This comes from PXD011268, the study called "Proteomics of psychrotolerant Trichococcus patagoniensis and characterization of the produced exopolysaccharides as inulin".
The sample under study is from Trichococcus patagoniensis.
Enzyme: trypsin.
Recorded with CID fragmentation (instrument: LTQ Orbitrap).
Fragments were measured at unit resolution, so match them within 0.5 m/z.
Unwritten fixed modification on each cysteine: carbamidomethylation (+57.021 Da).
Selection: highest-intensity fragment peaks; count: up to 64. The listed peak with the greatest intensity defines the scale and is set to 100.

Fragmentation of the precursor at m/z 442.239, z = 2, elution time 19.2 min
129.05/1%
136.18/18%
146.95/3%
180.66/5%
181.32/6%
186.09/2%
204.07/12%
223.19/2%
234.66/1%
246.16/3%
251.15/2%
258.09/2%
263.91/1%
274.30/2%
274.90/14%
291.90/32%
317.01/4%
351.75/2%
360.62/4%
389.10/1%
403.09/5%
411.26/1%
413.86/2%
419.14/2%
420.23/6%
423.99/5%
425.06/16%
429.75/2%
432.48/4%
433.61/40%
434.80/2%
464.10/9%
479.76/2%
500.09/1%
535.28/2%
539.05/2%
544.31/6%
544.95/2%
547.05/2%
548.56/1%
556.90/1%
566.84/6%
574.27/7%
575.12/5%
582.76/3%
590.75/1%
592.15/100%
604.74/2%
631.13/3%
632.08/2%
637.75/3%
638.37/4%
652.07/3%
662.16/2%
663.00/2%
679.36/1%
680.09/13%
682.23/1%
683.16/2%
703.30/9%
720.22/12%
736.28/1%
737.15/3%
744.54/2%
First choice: YQQFIGK
ID confidence: high, 99%
Alternative assignments: none close
Share of listed intensity explained: 51%; Protein: Valine--tRNA ligase (valS, A0A2T5IR62); Position in protein: 241-247; Organism: Trichococcus patagoniensis; Precursor neutral mass: 882.463 Da; Residues the ladder does not order: none
Peak annotations:
146.95: y1
204.07: y2
317.01: y3
464.10: y4
592.15: y5
720.22: y6
360.62: y6++
291.90: b2
680.09: b5
737.15: b6
274.90: b2-NH3
403.09: b3-NH3
662.16: b5-H2O